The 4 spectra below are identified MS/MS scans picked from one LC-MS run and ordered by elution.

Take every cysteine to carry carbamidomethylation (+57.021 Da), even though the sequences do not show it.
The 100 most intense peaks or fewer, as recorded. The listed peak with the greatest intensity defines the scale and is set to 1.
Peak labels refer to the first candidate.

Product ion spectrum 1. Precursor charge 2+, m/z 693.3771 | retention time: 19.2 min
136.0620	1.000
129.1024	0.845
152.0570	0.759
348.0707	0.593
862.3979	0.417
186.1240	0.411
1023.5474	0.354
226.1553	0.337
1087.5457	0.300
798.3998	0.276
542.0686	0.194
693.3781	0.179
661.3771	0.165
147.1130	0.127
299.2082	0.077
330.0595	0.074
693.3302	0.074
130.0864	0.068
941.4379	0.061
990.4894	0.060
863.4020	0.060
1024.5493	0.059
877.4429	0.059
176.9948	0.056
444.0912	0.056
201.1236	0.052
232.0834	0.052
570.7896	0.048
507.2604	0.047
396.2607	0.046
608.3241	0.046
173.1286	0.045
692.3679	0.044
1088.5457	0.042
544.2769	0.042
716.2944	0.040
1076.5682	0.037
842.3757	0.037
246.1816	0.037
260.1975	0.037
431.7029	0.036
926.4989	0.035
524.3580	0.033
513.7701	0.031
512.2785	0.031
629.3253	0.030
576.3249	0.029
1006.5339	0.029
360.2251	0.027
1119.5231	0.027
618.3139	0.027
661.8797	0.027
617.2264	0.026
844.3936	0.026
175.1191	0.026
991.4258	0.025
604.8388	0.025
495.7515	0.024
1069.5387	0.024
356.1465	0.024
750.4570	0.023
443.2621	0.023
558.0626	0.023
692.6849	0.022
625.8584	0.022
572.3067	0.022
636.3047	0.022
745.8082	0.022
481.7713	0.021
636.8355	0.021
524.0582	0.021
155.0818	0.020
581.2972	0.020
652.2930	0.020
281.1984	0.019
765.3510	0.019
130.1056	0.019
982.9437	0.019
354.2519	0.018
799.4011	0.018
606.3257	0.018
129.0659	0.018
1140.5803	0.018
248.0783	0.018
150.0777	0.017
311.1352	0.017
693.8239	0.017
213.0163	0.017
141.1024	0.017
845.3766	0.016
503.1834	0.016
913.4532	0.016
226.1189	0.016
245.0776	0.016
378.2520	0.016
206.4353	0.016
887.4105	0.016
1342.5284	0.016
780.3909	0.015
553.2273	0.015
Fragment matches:
147.1130  y1 +K
246.1816  y2 +V
360.2251  y3 +N
507.2604  y4 +M[Oxidation]
636.3047  y5 +E
765.3510  y6 +E
862.3979  y7 +P
431.7029  y7^2
990.4894  y8 +K
495.7515  y8^2
1087.5457  y9 +P
544.2769  y9^2
608.3241  y10^2 +K
636.8355  y11^2 +G
299.2082  b3 +LGK
396.2607  b4 +P
524.3580  b5 +K
750.4570  b7 +PE
513.7701  b9^2 +EM[Oxidation]
1140.5803  b10 +N
570.7896  b10^2
129.1024  y1-H2O
130.0864  y1-NH3
443.2621  y4-CH4SO
572.3067  y5-CH4SO
798.3998  y7-CH4SO
844.3936  y7-H2O
845.3766  y7-NH3
926.4989  y8-CH4SO
1023.5474  y9-CH4SO
1069.5387  y9-H2O
512.2785  y9-CH4SO^2
576.3249  y10-CH4SO^2
604.8388  y11-CH4SO^2
281.1984  b3-H2O
378.2520  b4-H2O
1076.5682  b10-CH4SO
661.3771  precursor-CH4SO^2
693.3781  precursor^2
354.2519  KPK internal
356.1465  PEE internal
503.1834  PEEM[Oxidation] internal
581.2972  PKPEE internal
617.2264  PEEM[Oxidation]N internal
716.2944  PEEM[Oxidation]NV internal
130.1056  y1-H2O iso1
661.8797  precursor-CH4SO^2 iso1
799.4011  y7-CH4SO iso1
863.4020  y7 iso1
1024.5493  y9-CH4SO iso1
1088.5457  y9 iso1
Interpretation: LGKPKPEEM[Oxidation]NVK
Confidence: near certain, 99%
Mods: oxidation on M9; Monoisotopic mass: 1384.7384 Da; Source protein: Myosin light chain 4 (MYL4, P12829); Precursor neutral mass: 1384.740 Da

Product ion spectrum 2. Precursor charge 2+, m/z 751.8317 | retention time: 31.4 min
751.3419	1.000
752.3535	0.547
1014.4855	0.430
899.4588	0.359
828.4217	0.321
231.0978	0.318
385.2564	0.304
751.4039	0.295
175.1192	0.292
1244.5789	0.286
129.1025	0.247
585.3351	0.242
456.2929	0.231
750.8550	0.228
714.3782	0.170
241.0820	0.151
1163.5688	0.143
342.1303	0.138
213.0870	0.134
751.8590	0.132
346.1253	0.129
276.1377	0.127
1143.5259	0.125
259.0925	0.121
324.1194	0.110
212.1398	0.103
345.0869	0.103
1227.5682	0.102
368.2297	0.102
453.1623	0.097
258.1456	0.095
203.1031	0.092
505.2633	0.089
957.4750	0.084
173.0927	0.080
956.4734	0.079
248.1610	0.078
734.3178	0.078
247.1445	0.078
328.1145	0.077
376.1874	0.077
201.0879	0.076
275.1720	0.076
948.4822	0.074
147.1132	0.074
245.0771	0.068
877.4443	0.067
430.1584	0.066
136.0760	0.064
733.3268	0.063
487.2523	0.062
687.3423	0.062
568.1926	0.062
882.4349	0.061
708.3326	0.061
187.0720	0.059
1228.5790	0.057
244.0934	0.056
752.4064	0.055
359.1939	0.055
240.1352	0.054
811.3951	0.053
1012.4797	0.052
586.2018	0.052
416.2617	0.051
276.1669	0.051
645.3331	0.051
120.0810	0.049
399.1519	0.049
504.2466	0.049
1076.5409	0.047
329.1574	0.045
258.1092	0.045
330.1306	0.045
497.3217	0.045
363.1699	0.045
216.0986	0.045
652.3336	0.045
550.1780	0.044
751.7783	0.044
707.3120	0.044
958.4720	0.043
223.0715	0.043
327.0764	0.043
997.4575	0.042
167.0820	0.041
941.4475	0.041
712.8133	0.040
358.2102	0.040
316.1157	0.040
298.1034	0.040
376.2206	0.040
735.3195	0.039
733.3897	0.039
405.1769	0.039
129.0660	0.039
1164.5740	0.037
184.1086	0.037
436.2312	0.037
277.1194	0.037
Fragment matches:
175.1192  y1 +R
385.2564  y3 +PL
456.2929  y4 +A
585.3351  y5 +E
714.3782  y6 +E
828.4217  y7 +N
899.4588  y8 +A
1014.4855  y9 +D
1143.5259  y10 +E
1244.5789  y11 +T
259.0925  b2 +EE
368.2297  y3-NH3
811.3951  y7-NH3
882.4349  y8-NH3
997.4575  y9-NH3
241.0820  b2-H2O
342.1303  b3-H2O
586.2018  b5-H2O
231.0978  a2
173.0927  EA-CO internal
187.0720  DA internal
201.0879  EA internal
216.0986  NE-CO internal
244.0934  NE internal
245.0771  ED internal
298.1034  EDA-H2O internal
316.1157  EDA internal
328.1145  TED-H2O internal
330.1306  EEA internal
346.1253  TED internal
430.1584  EDAN internal
Interpretation: EETEDANEEAPLR
Confidence: near certain, 99%
Mods: none; Monoisotopic mass: 1501.6532 Da; Source protein: Sarcalumenin (SRL, Q86TD4); Precursor neutral mass: 1501.649 Da

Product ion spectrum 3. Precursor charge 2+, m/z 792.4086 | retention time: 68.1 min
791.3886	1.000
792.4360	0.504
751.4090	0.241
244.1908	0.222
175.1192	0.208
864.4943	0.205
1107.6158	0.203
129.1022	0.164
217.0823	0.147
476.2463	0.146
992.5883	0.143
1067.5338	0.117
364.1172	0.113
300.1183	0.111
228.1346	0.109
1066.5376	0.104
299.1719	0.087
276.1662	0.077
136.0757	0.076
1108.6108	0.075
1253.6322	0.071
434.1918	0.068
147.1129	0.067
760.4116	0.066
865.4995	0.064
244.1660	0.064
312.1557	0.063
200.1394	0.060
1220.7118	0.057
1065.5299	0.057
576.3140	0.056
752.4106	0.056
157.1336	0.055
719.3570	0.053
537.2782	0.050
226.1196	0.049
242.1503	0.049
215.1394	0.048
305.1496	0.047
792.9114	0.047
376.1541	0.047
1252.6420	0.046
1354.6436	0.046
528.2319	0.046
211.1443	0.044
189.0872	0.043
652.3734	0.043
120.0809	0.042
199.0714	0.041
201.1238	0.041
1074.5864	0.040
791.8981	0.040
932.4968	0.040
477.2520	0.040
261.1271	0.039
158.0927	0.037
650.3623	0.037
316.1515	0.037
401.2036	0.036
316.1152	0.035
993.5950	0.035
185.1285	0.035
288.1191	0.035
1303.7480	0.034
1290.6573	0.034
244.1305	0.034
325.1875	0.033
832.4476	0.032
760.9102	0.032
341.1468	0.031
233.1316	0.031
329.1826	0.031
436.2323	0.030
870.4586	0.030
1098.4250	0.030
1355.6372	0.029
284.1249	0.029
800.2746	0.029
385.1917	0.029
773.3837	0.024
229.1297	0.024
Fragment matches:
175.1192  y1 +R
436.2323  y3 +FN
537.2782  y4 +T
650.3623  y5 +L
751.4090  y6 +T
864.4943  y7 +L
992.5883  y8 +K
1107.6158  y9 +D
217.0823  b2 +SE
364.1172  b3 +M[Oxidation]
158.0927  y1-NH3
199.0714  b2-H2O
300.1183  b3-CH4SO
528.2319  b5-CH4SO
870.4586  b8-CH4SO
189.0872  a2
760.4116  precursor-CH4SO^2
376.1541  M[Oxidation]ID internal
120.0809  immonium F
752.4106  y6 iso1
760.9102  precursor-CH4SO^2 iso1
865.4995  y7 iso1
993.5950  y8 iso1
1108.6108  y9 iso1
Interpretation: SEM[Oxidation]IDKLTLTFNR
Confidence: near certain, 99%
Mods: oxidation on M3; Monoisotopic mass: 1582.8025 Da; Source protein: ATP synthase F(1) complex subunit gamma, mitochondrial (ATP5F1C, P36542); Precursor neutral mass: 1582.803 Da

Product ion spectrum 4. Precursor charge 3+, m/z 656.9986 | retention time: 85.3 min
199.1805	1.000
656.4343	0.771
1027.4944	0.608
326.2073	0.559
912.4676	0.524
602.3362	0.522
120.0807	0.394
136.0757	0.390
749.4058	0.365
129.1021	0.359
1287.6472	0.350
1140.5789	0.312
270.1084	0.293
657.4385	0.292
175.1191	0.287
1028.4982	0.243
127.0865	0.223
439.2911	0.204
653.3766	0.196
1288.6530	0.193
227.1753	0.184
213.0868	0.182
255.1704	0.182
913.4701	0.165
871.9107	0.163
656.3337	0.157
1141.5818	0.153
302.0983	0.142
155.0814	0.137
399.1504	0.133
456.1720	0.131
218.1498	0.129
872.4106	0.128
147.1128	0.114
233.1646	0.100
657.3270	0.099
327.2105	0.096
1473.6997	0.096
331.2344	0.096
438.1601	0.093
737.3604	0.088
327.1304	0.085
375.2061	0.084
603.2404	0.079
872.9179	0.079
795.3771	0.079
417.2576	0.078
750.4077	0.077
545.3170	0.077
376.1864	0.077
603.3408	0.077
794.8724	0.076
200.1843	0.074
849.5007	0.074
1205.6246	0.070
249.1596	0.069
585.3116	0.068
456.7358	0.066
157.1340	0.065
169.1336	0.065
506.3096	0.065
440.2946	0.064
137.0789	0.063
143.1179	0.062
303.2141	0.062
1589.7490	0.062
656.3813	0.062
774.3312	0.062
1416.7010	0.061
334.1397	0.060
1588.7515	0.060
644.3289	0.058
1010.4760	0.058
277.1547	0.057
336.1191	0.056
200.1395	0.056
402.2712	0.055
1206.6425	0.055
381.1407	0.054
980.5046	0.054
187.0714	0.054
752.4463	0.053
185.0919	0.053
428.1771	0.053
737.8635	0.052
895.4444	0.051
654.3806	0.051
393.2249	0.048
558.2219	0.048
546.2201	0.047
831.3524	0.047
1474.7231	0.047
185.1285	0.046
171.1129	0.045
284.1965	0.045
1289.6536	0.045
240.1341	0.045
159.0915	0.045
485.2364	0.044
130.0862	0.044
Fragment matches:
175.1191  y1 +R
303.2141  y2 +K
417.2576  y3 +N
545.3170  y4 +Q
602.3362  y5 +G
749.4058  y6 +F
375.2061  y6^2
912.4676  y7 +Y
456.7358  y7^2
1027.4944  y8 +D
1140.5789  y9 +L
1287.6472  y10 +F
644.3289  y10^2
1416.7010  y11 +E
1473.6997  y12 +G
737.3604  y12^2
1588.7515  y13 +D
794.8724  y13^2
871.9107  y15^2 +GP
227.1753  b2 +LI
284.1965  b3 +G
585.3116  y5-NH3
895.4444  y7-NH3
1010.4760  y8-NH3
199.1805  a2
127.0865  GP-CO internal
143.1179  IG-CO internal
155.0814  GP internal
171.1129  IG internal
185.0919  PD-CO internal
187.0714  GE internal
213.0868  PD internal
270.1084  GPD internal
302.0983  DGE internal
327.1304  GPDG internal
334.1397  GEF internal
376.1864  FLD internal
399.1504  PDGE internal
546.2201  PDGEF internal
120.0807  immonium F
136.0757  immonium Y
137.0789  immonium Y iso1
200.1843  a2 iso1
603.3408  y5 iso1
737.8635  y12^2 iso1
750.4077  y6 iso1
795.3771  y13^2 iso1
872.4106  y15^2 iso1
872.9179  y15^2 iso2
913.4701  y7 iso1
1028.4982  y8 iso1
1141.5818  y9 iso1
1288.6530  y10 iso1
1289.6536  y10 iso2
1589.7490  y13 iso1
Interpretation: LIGPDGEFLDYFGQNKR
Confidence: near certain, 99%
Mods: none; Monoisotopic mass: 1967.9741 Da; Source protein: Protein SCO1 homolog, mitochondrial (SCO1, O75880); Precursor neutral mass: 1967.974 Da

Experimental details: The sample under study is from Homo sapiens. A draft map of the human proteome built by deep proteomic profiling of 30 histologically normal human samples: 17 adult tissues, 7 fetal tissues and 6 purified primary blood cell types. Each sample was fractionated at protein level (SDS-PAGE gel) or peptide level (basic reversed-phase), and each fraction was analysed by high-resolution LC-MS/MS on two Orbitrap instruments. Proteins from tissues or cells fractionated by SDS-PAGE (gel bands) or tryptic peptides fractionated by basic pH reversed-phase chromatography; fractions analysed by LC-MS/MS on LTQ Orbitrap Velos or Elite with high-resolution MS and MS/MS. The sample: clinical group: histologically normal; time: fetal; material: heart; extract: basic reversed-phase peptide fractionation; method: basic reversed-phase fractionation, LTQ Orbitrap Elite; fraction: 16. Fragmentation = HCD.